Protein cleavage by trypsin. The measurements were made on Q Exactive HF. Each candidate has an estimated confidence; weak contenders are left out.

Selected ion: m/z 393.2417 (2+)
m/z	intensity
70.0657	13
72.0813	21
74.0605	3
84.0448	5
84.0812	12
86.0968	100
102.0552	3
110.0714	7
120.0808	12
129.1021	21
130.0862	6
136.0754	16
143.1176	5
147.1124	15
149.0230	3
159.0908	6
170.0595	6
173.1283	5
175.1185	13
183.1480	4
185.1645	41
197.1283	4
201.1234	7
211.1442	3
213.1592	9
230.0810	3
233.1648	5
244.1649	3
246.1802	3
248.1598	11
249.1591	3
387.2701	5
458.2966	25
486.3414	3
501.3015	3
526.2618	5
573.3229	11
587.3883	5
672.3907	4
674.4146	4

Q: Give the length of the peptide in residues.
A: Length: 7 residues.

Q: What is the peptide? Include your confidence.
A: LVDPITK
Conf.: very strong, 99%

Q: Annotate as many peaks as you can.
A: 70.0657 = immonium P; 72.0813 = immonium V; 74.0605 = immonium T; 84.0812 = immonium K-NH3; 86.0968 = immonium L/I; 129.1021 = y1-H2O; 130.0862 = y1-NH3; 147.1124 = y1; 183.1480 = int. PI-CO; 185.1645 = a2; 211.1442 = int. PI; 213.1592 = b2; 248.1598 = y2; 458.2966 = y4; 573.3229 = y5; 672.3907 = y6